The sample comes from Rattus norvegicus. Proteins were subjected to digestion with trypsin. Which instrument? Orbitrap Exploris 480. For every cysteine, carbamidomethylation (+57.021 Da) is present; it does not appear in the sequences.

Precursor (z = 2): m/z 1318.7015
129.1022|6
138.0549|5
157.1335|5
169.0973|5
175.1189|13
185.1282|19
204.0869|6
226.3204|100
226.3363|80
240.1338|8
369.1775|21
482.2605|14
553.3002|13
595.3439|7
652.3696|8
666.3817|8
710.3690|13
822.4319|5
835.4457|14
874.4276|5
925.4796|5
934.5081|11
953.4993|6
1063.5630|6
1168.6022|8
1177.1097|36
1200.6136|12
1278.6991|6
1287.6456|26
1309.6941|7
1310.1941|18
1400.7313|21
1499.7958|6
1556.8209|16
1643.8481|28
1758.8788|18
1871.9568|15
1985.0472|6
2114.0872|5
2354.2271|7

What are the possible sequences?
ALVPAAELLDSGVISHEVYQQLQR
Confidence: high

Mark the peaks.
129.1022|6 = ?
138.0549|5 = ?
157.1335|5 = a2
169.0973|5 = PA internal
175.1189|13 = y1
185.1282|19 = b2
204.0869|6 = ?
226.3204|100 = ?
226.3363|80 = ?
240.1338|8 = PAA internal
369.1775|21 = PAAE internal
482.2605|14 = PAAEL internal
553.3002|13 = ?
595.3439|7 = PAAELL internal
652.3696|8 = b7
666.3817|8 = ?
710.3690|13 = ?
822.4319|5 = y14++
835.4457|14 = y6
874.4276|5 = ?
925.4796|5 = ?
934.5081|11 = y7
953.4993|6 = ?
1063.5630|6 = y8
1168.6022|8 = y21-NH3++
1177.1097|36 = y21++
1200.6136|12 = y9
1278.6991|6 = ?
1287.6456|26 = y10
1309.6941|7 = parent-H2O++
1310.1941|18 = parent-NH3++
1400.7313|21 = y11
1499.7958|6 = y12
1556.8209|16 = y13
1643.8481|28 = y14
1758.8788|18 = y15
1871.9568|15 = y16
1985.0472|6 = y17
2114.0872|5 = y18
2354.2271|7 = ?